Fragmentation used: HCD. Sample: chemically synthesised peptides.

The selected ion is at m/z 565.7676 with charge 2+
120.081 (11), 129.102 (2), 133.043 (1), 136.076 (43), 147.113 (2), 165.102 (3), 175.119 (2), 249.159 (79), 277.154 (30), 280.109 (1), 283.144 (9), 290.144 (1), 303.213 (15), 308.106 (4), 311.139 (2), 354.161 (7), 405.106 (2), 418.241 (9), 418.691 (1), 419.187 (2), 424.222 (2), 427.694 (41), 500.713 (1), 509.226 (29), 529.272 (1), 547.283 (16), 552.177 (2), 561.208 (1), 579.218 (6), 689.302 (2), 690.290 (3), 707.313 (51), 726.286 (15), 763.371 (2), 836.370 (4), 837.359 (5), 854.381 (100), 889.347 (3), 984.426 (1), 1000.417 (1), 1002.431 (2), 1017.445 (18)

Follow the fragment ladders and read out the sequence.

The neutral mass calculated from the precursor m/z 565.7676 and charge 2+ is 1129.521 Da.

Beginning at water plus a proton (19.018), read the y ions from the C-terminus:
y1 147.113: +128.095 = K
y2 303.213: +156.100 = R
y3 418.241: +115.028 = D
y4 547.283: +129.042 = E
y5 707.313: +160.030 = C(+57.02)
y6 854.381: +147.068 = F
y7 1017.445: +163.064 = Y
From: last y ion; to: whole peptide (MH+); difference: 113.08 = L/I

For the b series, read from the N-terminus and start from a proton (1.007):
b2 277.154: +276.147 = a gap that may be L/I + Y (this step gives no order)
b3 424.222: +147.068 = F
b(n) 984.426: +560.204 = an unassigned stretch
Remainder from the last b ion to MH+ minus water: 128.09 = K

LYFC(+57.02)EDRK matches; calculated mass 1129.523 Da. Telling L from I takes more than these masses.

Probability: 99%
Matched peaks: 147.113 (y1), 303.213 (y2), 418.241 (y3), 547.283 (y4), 707.313 (y5), 354.161 (y5++), 854.381 (y6), 427.694 (y6++), 1017.445 (y7), 509.226 (y7++), 277.154 (b2), 424.222 (b3), 984.426 (b7), 129.102 (y1-H2O), 529.272 (y4-H2O), 689.302 (y5-H2O), 690.290 (y5-NH3), 836.370 (y6-H2O), 837.359 (y6-NH3), 418.691 (y6-H2O++), 1000.417 (y7-NH3), 500.713 (y7-NH3++), 249.159 (a2), 280.109 (int FC(+57.02)-CO), 283.144 (int YF-CO), 308.106 (int FC(+57.02)), 311.139 (int YF), 405.106 (int C(+57.02)ED), 552.177 (int FC(+57.02)ED), 561.208 (int C(+57.02)EDR), 120.081 (imm(F)), 133.043 (imm(C(cam))), 136.076 (imm(Y))